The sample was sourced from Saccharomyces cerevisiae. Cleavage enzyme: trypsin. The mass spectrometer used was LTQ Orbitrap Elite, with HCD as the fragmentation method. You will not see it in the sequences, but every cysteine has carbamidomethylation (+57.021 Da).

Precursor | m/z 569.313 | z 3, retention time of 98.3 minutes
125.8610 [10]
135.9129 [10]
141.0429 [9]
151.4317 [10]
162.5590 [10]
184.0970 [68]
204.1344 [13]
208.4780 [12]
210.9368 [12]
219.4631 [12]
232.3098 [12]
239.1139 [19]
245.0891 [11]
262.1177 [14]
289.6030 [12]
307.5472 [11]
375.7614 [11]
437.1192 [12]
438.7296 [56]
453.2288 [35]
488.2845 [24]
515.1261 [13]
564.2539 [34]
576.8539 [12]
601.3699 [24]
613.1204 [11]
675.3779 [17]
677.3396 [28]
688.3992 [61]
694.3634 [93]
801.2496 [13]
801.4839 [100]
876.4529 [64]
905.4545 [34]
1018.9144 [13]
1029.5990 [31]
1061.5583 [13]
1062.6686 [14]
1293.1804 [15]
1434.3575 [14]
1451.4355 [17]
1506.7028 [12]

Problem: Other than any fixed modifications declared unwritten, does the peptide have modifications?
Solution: Yes; succinylation on K7.

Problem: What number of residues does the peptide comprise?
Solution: 15 residues in total.

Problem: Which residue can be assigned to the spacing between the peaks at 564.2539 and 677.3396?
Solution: For a gap of 113.0857, the match is leucine or isoleucine (L/I), with residue mass 113.0841.

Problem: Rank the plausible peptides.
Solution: THPNNIK[Succinyl]LSINGIGK
Estimated confidence: very strong

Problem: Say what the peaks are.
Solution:
204.1344: y2
488.2845: y5
601.3699: y6
688.3992: y7
801.4839: y8
1029.5990: y9
239.1139: b2
564.2539: b5
677.3396: b6
905.4545: b7
453.2288: b7++